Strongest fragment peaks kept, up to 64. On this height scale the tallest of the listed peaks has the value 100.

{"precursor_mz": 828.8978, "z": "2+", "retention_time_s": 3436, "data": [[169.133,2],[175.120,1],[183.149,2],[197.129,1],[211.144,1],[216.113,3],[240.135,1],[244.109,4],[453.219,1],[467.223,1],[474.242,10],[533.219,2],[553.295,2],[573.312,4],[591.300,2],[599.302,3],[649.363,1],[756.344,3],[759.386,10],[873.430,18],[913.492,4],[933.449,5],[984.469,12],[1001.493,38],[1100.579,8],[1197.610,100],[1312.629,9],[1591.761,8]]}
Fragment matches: 175.120 -> y1 +R, 474.242 -> y4 +GQN, 573.312 -> y5 +V, 759.386 -> y6 +W, 873.430 -> y7 +N, 1001.493 -> y8 +Q, 1100.579 -> y9 +V, 1197.610 -> y10 +P, 599.302 -> y10^2, 1312.629 -> y11 +D, 244.109 -> b2 +GW, 984.469 -> y8-NH3, 216.113 -> a2, 169.133 -> int PV-CO, 197.129 -> int PV
Rank 1: GWTDPVQNWVGQNR
P(correct): 99%
Modified residues: none; Chemical formula: C73H105N23O22; Monoisotopic mass: 1655.7805 Da; Precursor mass error: +0.4 ppm; Bond coverage: 10 of 13; Protein match: Uncharacterized protein (CHLRE_12g532100v5, A0A2K3D4W3); Residues: 387-400; Precursor neutral mass: 1655.781 Da; Order not shown by the fragments: G1-W2, G11-N13

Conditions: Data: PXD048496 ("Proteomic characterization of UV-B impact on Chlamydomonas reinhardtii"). The sample originates from Chlamydomonas reinhardtii. The study examines how UV-B exposure changes the proteome of the green alga Chlamydomonas reinhardtii, with attention to photoprotection and light-harvesting complex proteins. Cells were exposed to UV-B or kept under a UV-B-blocking filter, both under dim white light, for 16 h, in three biological replicates each. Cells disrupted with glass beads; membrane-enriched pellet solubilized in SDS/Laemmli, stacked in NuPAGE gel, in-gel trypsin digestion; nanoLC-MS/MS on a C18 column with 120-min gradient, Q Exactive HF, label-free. Proteins were proteolysed with trypsin. Spectrometer: Q Exactive HF.